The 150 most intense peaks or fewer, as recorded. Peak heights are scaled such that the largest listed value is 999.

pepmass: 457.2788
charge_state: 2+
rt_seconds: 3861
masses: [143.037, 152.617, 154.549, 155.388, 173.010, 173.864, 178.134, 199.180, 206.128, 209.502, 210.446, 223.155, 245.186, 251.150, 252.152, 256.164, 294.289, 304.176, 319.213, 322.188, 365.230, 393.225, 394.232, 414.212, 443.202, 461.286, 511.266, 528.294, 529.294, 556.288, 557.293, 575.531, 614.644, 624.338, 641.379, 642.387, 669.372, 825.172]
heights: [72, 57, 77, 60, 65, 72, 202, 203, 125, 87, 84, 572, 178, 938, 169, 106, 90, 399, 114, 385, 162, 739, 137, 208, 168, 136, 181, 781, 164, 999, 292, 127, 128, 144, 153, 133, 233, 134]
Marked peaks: 245.19 y2 | 251.15 b2 | 322.19 b3 | 393.23 b4 | 556.29 b5 | 669.37 b6 | 304.18 b3-18 | 223.16 a2 | 365.23 a4 | 528.29 a5 | 641.38 a6 | 256.16 LAA internal | 252.15 b2 isotope | 394.23 b4 isotope | 529.29 a5 isotope | 557.29 b5 isotope
Likeliest peptide: HLAAYLLL 95%
Modifications: none; Calculated mass: 912.5433 Da; Mass error: -0.3 ppm; Bond coverage: 5 of 7; From protein: 60S acidic ribosomal protein P2 (MMYC01_206726, A0A175W089); Position in protein: 3-10; Protein's organism: Madurella mycetomatis; Precursor neutral mass: 912.543 Da; Peptide ends: one end was not made by the enzyme

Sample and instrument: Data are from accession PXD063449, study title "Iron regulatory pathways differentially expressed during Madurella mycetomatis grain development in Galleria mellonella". organism=Madurella mycetomatis. Protease: trypsin. Instrument = Q Exactive; fragmentation = HCD.